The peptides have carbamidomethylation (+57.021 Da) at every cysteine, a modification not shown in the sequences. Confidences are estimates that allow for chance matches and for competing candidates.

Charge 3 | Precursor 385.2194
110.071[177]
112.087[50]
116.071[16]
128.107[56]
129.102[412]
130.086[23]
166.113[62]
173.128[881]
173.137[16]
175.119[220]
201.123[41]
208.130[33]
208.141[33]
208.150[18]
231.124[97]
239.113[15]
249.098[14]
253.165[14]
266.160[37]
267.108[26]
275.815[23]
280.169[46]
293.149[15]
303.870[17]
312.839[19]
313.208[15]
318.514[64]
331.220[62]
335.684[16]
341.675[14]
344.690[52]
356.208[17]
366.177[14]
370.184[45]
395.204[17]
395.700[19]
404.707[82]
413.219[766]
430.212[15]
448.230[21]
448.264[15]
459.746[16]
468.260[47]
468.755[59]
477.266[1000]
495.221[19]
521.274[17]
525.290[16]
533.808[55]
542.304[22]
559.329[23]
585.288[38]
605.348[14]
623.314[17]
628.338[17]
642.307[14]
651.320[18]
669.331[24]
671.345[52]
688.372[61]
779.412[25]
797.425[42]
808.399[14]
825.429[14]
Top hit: SIKHEVERR, probability 0.99
Chemical formula: C48H84N18O15
Monoisotopic mass: 1152.6364 Da
Matched intensity: 78%
Bonds covered: 7 of 8
Protein: Mitochondrial disaggregase (CLPB, Q9H078)
Protein's organism: Homo sapiens
Measured neutral mass: 1152.636 Da
Order not shown by the fragments: V6-E7
Peak assignments: 110.071 (immonium H), 112.087 (immonium R-NH3), 166.113 (y2++), 173.128 (a2+), 175.119 (y1+), 201.123 (b2+), 239.113 (int HE-CO), 249.098 (int HE-H2O), 266.160 (int KH), 267.108 (int HE), 275.815 (y6+++), 280.169 (y4++), 313.208 (y2-H2O+), 318.514 (y7+++), 331.220 (y2+), 335.684 (y5-H2O++), 344.690 (y5++), 356.208 (y8+++), 366.177 (int HEV), 395.204 (int KHE), 404.707 (y6-NH3++), 413.219 (y6++), 448.264 (b4-H2O+), 468.260 (y7-H2O++), 468.755 (y7-NH3++), 477.266 (y7++), 495.221 (int HEVE), 525.290 (y8-NH3++), 533.808 (y8++), 542.304 (y4-NH3+), 559.329 (y4+), 671.345 (y5-NH3+), 688.372 (y5+), 808.399 (y6-NH3+), 825.429 (y6+)

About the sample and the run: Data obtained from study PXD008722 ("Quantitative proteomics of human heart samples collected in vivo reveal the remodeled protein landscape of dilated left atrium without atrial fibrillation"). The sample derives from Homo sapiens. Experimental condition: material: right atrium biopsy; clinical group: mitral valve regurgitation; fraction: 12. Protease: trypsin. Run on Q Exactive, fragmented with HCD.